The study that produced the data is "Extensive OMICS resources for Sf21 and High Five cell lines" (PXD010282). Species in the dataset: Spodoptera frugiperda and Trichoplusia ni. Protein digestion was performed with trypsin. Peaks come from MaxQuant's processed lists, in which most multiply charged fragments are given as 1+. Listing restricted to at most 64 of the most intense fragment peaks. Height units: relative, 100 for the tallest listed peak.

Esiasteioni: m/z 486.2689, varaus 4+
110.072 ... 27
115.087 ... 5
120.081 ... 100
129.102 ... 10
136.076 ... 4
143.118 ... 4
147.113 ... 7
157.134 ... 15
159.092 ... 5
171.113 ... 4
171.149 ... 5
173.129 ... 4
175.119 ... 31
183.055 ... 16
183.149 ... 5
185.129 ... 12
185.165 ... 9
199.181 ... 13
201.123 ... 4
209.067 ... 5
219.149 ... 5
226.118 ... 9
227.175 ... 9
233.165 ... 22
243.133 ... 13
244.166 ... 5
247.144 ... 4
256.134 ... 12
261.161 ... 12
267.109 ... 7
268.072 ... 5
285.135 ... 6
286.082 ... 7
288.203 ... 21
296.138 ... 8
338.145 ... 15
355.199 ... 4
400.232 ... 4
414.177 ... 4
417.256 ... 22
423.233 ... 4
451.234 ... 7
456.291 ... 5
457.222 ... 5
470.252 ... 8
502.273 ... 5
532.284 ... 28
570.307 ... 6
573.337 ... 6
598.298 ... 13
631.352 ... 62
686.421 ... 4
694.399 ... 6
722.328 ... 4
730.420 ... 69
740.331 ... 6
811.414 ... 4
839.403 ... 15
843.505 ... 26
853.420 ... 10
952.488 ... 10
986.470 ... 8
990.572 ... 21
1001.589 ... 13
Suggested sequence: IAEHFPSAVFIVVDNKR
ID confidence: 99%
Calculated mass: 1941.0472 Da
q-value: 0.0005
Neutral mass: 1941.046 Da
Order not fixed by the main ion series: I1-A2, E3-H4, P6-A8, N15-K16
Interpreted peaks:
110.072 ... 27 imm H
115.087 ... 5 n/a
120.081 ... 100 imm F
129.102 ... 10 n/a
136.076 ... 4 n/a
143.118 ... 4 int(AV-28)
147.113 ... 7 n/a
157.134 ... 15 a2
159.092 ... 5 n/a
171.113 ... 4 int(AV)
171.149 ... 5 n/a
173.129 ... 4 n/a
175.119 ... 31 y1
183.055 ... 16 n/a
183.149 ... 5 n/a
185.129 ... 12 b2
185.165 ... 9 n/a
199.181 ... 13 n/a
201.123 ... 4 n/a
209.067 ... 5 n/a
219.149 ... 5 int(VF-28)
226.118 ... 9 b4(2+)
227.175 ... 9 n/a
233.165 ... 22 int(FI-28)
243.133 ... 13 n/a
244.166 ... 5 n/a
247.144 ... 4 int(VF)
256.134 ... 12 n/a
261.161 ... 12 int(FI)
267.109 ... 7 int(EH)
268.072 ... 5 n/a
285.135 ... 6 int(HF)
286.082 ... 7 n/a
288.203 ... 21 n/a
296.138 ... 8 n/a
338.145 ... 15 int(AEH)
355.199 ... 4 int(PSAV)
400.232 ... 4 y3-17
414.177 ... 4 int(EHF)
417.256 ... 22 y3
423.233 ... 4 a4
451.234 ... 7 b4
456.291 ... 5 n/a
457.222 ... 5 n/a
470.252 ... 8 n/a
502.273 ... 5 n/a
532.284 ... 28 y4
570.307 ... 6 a5
573.337 ... 6 n/a
598.298 ... 13 b5
631.352 ... 62 y5
686.421 ... 4 n/a
694.399 ... 6 n/a
722.328 ... 4 n/a
730.420 ... 69 y6
740.331 ... 6 n/a
811.414 ... 4 n/a
839.403 ... 15 n/a
843.505 ... 26 y7
853.420 ... 10 b8
952.488 ... 10 b9
986.470 ... 8 n/a
990.572 ... 21 y8
1001.589 ... 13 n/a